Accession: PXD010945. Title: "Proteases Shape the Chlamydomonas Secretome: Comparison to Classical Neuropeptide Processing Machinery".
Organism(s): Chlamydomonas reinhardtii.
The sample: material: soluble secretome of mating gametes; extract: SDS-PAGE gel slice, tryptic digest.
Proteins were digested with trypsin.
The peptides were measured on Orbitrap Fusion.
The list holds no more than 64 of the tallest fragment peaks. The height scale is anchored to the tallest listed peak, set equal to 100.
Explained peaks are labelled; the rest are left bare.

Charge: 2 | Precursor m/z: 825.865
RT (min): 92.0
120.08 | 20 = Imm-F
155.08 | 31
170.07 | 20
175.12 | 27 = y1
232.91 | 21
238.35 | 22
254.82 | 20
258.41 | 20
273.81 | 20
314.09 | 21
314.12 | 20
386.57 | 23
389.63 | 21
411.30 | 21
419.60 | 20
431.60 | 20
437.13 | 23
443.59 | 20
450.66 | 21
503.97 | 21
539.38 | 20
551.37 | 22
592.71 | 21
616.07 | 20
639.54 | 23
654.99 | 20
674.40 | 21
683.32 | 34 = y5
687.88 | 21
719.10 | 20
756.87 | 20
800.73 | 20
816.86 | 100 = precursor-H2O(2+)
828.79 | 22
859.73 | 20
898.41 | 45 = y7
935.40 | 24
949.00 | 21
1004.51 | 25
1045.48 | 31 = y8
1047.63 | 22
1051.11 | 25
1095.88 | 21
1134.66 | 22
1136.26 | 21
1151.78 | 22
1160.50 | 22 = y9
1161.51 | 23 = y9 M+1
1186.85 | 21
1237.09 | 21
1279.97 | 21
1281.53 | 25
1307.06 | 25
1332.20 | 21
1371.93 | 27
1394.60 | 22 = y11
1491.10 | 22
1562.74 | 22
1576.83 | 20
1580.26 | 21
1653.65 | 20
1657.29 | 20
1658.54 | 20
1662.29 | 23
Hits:
  QAGSFDFNTYMVDR [90%]
Modified residues: none; Monoisotopic mass: 1649.7144 Da; Organism: Chlamydomonas reinhardtii; Precursor neutral mass: 1649.715 Da; Residues whose order the peaks leave open: Q1-G3, S4-F5, N8-T9, Y10-D13